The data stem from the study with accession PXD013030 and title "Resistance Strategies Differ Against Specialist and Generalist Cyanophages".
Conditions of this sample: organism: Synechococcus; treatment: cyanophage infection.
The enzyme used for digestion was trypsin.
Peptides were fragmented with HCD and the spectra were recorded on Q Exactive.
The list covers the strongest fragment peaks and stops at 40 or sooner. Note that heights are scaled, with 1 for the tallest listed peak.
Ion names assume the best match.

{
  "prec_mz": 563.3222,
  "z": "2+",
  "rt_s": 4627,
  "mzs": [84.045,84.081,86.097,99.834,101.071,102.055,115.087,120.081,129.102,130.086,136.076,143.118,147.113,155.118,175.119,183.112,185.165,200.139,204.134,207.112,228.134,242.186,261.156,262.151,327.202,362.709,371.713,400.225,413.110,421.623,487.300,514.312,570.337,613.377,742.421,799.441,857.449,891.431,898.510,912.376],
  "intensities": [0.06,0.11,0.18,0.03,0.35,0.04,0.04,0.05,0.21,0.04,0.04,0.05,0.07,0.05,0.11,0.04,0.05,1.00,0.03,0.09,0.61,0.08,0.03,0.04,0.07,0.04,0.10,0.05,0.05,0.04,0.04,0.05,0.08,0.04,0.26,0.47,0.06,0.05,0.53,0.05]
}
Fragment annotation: y1 +R at 175.119; y5 at 487.300; y8 +PGT at 742.421; y8^2+ at 371.713; y9 +G at 799.441; y9^2+ at 400.225; y10 +V at 898.510; b2 +[Carbamidomethyl]-AV at 228.134; b3 +V at 327.202; y6-H2O at 570.337; y8-H2O^2+ at 362.709; a1 at 101.071; a2 at 200.139
Best match: [Carbamidomethyl]-AVVGPGTAVAAR
Match probability: 35%
Runners-up: another sequence or form (prob. 65%)